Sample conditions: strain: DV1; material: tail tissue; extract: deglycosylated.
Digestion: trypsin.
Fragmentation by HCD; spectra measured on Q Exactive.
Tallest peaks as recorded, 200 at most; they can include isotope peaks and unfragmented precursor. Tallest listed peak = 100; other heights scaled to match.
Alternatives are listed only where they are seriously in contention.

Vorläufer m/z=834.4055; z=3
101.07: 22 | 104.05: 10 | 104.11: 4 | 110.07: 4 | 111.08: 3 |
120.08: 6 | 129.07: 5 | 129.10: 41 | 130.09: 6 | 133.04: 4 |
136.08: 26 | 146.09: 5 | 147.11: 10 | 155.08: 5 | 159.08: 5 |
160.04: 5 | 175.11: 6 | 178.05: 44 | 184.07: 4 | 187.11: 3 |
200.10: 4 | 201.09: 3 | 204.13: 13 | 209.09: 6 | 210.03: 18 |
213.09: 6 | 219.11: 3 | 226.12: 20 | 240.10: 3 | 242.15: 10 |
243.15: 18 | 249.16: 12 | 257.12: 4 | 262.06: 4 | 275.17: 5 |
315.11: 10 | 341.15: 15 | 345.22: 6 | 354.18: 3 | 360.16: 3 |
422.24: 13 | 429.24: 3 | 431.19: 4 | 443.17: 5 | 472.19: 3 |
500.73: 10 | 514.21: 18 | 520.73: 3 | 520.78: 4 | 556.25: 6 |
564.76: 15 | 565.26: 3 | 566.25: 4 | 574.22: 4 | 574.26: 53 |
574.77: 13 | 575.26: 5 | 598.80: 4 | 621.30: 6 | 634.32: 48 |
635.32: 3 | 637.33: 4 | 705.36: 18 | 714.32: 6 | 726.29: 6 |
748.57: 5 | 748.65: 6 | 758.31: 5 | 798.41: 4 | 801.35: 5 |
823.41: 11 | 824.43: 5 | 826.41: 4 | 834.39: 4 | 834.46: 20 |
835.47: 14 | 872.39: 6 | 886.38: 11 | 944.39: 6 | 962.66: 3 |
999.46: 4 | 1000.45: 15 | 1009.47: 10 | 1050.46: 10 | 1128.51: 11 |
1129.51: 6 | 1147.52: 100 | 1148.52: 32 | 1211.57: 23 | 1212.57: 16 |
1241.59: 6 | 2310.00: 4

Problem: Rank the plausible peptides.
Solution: NKPDQMSAQQLLPGC(cam)QAPDFAGK, near certain

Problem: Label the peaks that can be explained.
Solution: 147.11 = y1; 204.13 = y2; 275.17 = y3; 422.24 = y4; 634.32 = y6; 705.36 = y7; 1050.46 = y10; 1147.52 = y11; 574.26 = y11 2+; 243.15 = b2; 714.32 = b6; 801.35 = b7; 872.39 = b8; 1000.45 = b9; 500.73 = b9 2+; 1128.51 = b10; 564.76 = b10 2+; 1241.59 = b11; 621.30 = b11 2+; 129.10 = y1-H2O; 130.09 = y1-NH3; 187.11 = y2-NH3; 226.12 = b2-NH3; 219.11 = b4-H2O 2+; 566.25 = b5-NH3; 129.07 = int(AG); 155.08 = int(PG); 159.08 = int(SA); 200.10 = int(AQ); 213.09 = int(PD); 242.15 = int(QL); 257.12 = int(QQ); 315.11 = int(PGC(cam)); 341.15 = int(PDQ); 360.16 = int(PDF); 431.19 = int(APDF); 443.17 = int(PGC(cam)Q); 472.19 = int(PDQM); 514.21 = int(PGC(cam)QA); 101.07 = Imm-Q; 104.05 = Imm-M; 120.08 = Imm-F; 133.04 = Imm-C(cam); 565.26 = b10 2+ 13C; 574.77 = y11 2+ 13C; 635.32 = y6 13C; 1129.51 = b10 13C; 1148.52 = y11 13C

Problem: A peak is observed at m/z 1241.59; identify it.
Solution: The annotation at m/z 1241.59 is b11, which stands for the first 11 residues (NKPDQMSAQQL), charge 1+.

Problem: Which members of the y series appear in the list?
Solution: y1, y2, y3, y4, y6, y7, y10 and y11.